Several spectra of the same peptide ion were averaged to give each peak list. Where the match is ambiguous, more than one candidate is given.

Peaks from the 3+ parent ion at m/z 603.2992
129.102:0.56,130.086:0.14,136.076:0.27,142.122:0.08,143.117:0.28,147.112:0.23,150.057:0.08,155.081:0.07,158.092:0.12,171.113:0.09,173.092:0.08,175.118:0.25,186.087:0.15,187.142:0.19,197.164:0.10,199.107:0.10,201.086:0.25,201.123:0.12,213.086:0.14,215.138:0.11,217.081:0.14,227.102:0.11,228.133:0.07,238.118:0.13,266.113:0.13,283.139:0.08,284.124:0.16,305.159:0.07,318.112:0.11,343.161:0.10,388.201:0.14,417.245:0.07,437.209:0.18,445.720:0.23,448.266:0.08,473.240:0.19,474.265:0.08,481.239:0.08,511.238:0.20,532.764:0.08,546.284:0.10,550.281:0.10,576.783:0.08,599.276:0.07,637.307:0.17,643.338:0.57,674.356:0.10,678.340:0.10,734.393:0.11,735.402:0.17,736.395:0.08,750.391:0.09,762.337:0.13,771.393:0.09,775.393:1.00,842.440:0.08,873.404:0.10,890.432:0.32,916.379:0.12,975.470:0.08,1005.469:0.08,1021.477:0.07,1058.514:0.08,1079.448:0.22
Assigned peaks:
m/z 175.12: y1 +R
m/z 550.28: y4 +MLM
m/z 678.34: y6 +GA
m/z 775.39: y7 +P
m/z 388.20: y7^2+
m/z 975.47: y9 +AE
m/z 158.09: y1-NH3
m/z 1058.51: y10-H2O
m/z 266.11: int EPG-H2O
m/z 284.12: int EPG
m/z 136.08: Imm-Y
Candidates, best first:
#1 SPVYRETAEPGAMLMR - 0.90
Explained intensity: 24%
Protein: Protein nucleotidyltransferase SelO (selO, P77649)
Probably mixed in: SGHQNLLSEAQPELER, 3+, precursor 603.30. Ions: y3 417.25, y4 546.28, b6 637.31, y5 643.34, b7 750.39, y6 771.39, y7 842.44

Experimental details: The sample was obtained from Escherichia coli. The fragments were produced by HCD.